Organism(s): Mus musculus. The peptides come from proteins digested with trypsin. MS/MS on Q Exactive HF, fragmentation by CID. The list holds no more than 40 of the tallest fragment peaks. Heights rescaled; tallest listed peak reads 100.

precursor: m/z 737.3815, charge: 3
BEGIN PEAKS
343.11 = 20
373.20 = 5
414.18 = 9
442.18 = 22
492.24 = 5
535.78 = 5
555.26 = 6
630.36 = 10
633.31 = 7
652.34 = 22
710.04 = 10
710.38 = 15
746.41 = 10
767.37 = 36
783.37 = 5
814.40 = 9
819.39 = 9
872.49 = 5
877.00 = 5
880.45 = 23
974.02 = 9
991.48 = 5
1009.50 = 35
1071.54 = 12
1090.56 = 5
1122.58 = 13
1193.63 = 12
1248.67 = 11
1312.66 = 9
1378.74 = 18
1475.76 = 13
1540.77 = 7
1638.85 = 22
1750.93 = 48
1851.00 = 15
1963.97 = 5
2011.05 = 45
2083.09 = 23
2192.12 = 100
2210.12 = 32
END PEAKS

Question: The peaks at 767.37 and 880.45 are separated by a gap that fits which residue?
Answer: Delta = 113.08; match: leucine or isoleucine (L/I) (residue mass 113.08).

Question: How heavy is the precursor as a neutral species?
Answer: First m/z − 1.00728, then × 3: 2209.123 Da.

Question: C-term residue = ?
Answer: Arginine (R)

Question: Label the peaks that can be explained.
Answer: 652.34 y5+, 767.37 y6+, 880.45 y7+, 1009.50 y8+, 1122.58 y9+, 1193.63 y10+, 1378.74 y11+, 746.41 y12++, 1638.85 y13+, 1851.00 y15+, 2011.05 y16+, 991.48 y8-H2O+, 343.11 b3-NH3+, 442.18 b4-NH3+, 555.26 b5-NH3+, 814.40 b7-H2O+, 1071.54 b9-NH3+, 535.78 b9-H2O++, 1312.66 b11-H2O+, 1540.77 b13-H2O+

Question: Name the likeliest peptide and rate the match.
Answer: {"QAC[Carbamidomethyl]VLM[Oxidation]IK[Carbamidomethyl]ALELDSNLYR": 0.90}